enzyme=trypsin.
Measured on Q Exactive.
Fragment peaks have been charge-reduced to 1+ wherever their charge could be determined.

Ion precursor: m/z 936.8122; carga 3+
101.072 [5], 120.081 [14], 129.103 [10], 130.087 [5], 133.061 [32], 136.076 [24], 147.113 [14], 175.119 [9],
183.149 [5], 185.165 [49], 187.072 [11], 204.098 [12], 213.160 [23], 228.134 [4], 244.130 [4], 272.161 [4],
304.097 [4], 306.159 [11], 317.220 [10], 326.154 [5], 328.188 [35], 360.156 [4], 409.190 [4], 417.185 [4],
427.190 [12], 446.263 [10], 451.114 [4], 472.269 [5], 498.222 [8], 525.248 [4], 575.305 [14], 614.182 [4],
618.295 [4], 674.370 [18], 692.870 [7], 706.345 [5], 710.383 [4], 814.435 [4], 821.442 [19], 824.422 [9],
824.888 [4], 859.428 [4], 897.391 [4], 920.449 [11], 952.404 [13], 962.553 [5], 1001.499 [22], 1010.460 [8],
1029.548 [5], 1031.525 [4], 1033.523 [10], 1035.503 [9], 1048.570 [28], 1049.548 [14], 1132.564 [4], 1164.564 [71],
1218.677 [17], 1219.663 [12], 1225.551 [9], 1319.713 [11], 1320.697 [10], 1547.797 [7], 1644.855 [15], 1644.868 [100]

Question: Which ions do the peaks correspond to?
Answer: y1 +K 147.113, y3 +AV 317.220, y4 +E 446.263, y5 +E 575.305, y6 +V 674.370, y7 +F 821.442, y9 +LN 1048.570, y11 +GL 1218.677, y12 +T 1319.713, y15 +PPM 1644.868, b2 +IV 213.160, b3 +D 328.188, b9 1001.499, b10 +Y 1164.564, y1-H2O 129.103, y1-NH3 130.087, a2 185.165, internal-LN 228.134, internal-DK 244.130, internal-TGL 272.161, internal-DMG 304.097, internal-PPM 326.154, internal-DMGL 417.185, immonium F 120.081, immonium Y 136.076

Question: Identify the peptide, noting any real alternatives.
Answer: IVDMGLDKEYPPMTGLLNFVEEAVK
Confidence: 99%
Close rivals: none

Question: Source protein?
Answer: Aspartate aminotransferase (Tb10.70.3710, Q38BN3), residues 58 to 82.

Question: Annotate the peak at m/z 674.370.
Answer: That peak, m/z 674.370, is y6: the last 6 residues (VEEAVK), charge 1+.